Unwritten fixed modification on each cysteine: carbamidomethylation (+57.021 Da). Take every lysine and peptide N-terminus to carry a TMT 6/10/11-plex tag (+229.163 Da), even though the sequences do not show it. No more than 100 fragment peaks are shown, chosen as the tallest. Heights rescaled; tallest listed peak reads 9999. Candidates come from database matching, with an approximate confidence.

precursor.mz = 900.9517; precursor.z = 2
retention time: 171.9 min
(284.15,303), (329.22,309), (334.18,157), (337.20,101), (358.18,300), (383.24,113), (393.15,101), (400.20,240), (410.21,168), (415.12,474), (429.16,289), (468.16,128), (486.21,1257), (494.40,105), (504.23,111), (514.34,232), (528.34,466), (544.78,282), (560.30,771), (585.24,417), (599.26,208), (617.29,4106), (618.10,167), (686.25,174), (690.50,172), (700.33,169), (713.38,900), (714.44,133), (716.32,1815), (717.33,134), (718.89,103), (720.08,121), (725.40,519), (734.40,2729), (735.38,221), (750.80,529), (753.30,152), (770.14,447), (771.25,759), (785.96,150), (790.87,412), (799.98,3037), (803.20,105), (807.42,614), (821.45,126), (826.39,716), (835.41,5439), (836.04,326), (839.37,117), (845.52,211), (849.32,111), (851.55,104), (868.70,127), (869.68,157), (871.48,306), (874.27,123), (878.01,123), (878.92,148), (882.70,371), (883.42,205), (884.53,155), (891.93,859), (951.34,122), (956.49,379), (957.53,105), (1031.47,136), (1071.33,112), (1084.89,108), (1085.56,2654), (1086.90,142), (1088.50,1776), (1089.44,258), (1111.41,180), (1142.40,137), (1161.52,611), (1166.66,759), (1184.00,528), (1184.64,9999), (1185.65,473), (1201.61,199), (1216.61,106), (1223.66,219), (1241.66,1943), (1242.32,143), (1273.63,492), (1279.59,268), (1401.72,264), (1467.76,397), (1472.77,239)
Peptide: VAQGQGEGEVGPEMAL
ID confidence: very high, 99%
Monoisotopic mass: 1799.8927 Da | Error: -2.1 ppm | Explained intensity: 55% | Backbone bonds with an ion: 10 of 15 | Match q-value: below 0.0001 | From protein: NADH dehydrogenase [ubiquinone] 1 beta subcomplex subunit 7 (Ndufb7, D3ZLT1) | Position in protein: 122-137
Peak assignments: {"1184.64": "b10", "617.29": "y6", "1085.56": "b9", "1241.66": "b11", "716.32": "y7", "1088.50": "y11", "713.38": "b5", "891.93": "p-H2O++", "560.30": "y5", "1166.66": "b10-H2O", "1273.63": "y13", "1185.65": "b10 isotope", "528.34": "b3", "585.24": "b4", "1467.76": "b13", "956.49": "b8", "329.22": "b1", "871.48": "a7", "1401.72": "y14", "1089.44": "y11 isotope", "400.20": "b2", "1472.77": "y15", "1223.66": "b11-H2O", "845.52": "y8", "599.26": "y6-H2O", "618.10": "y6 isotope", "717.33": "y7 isotope", "714.44": "b5 isotope", "957.53": "b8 isotope"}

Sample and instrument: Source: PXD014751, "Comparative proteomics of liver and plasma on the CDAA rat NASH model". The sample is from Rattus norvegicus. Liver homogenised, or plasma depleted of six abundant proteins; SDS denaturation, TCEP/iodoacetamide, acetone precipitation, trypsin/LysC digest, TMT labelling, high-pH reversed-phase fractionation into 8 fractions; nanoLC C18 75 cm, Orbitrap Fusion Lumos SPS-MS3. Sample conditions: strain: Han Wistar (RjHan:WI); time: 12 weeks on diet; diet: CDAA and CSAA animals mixed in one TMT plex. Cleaved with trypsin. Note that the data were acquired on Orbitrap Fusion Lumos with CID fragmentation. Fragments were measured at unit resolution, so match them within 0.5 m/z.